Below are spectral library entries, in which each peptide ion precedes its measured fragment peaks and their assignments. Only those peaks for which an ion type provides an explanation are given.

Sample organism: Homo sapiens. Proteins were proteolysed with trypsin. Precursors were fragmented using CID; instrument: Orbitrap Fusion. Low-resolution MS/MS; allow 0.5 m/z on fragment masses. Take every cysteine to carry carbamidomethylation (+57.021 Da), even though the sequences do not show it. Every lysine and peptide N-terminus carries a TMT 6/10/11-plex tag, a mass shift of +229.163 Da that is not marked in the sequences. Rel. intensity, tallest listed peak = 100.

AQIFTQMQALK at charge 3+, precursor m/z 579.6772
344.75 3 y4 2+
376.25 32 y1
377.27 4 y1 iso1
450.80 5 b6-H2O 2+
489.27 30 y2
490.21 3 y2 iso1
525.11 12 y7 2+ or b7 2+
542.30 3 b3
543.26 1 b3 iso1
560.37 14 y3
561.46 2 y3 iso1
573.70 4 precursor-H2O 3+
625.06 100 b9 2+
681.55 43 b10 2+
688.40 6 y4
689.41 6 b4
690.42 1 b4 iso1
790.40 3 b5
819.44 1 y5
918.60 7 b6
1049.58 3 b7
1050.59 1 b7 iso1
Probability correct: 99%

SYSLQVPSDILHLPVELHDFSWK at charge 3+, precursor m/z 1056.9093
785.71 65 b12 2+
796.53 18 y4
800.63 13 y11 2+
808.54 19 b5
842.15 55 b13 2+
869.08 11 y12 2+
907.61 40 b6
908.59 23 b6 iso1
911.56 14 y5
925.38 9 y13 2+
982.30 14 y14 2+
1004.56 10 b7 or b16 2+
1048.47 12 y6
1161.77 10 y7
1162.58 5 y7 iso1
1187.38 9 b19 2+
1206.74 14 b9
1260.72 5 b20 2+
1290.87 9 y8
1319.87 6 b10
1432.84 42 b11
1433.87 25 b11 iso1
1486.80 100 y10
1487.80 61 y10 iso1
1569.90 10 b12
1599.80 12 y11
1600.86 7 y11 iso1
1682.91 5 b13
Probability correct: 99%

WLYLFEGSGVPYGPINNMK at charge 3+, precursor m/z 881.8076
376.28 15 y1
631.85 100 y9 2+
691.60 36 b10 2+
735.22 8 y4
805.60 8 b4
821.52 11 b12 2+
848.58 7 y5
945.47 11 y6
1002.47 8 y7
1134.70 6 b18 2+
1262.72 72 y9
1263.72 14 y9 iso1
1282.68 6 b9
1381.70 37 b10
1382.64 10 b10 iso1
Probability correct: 99%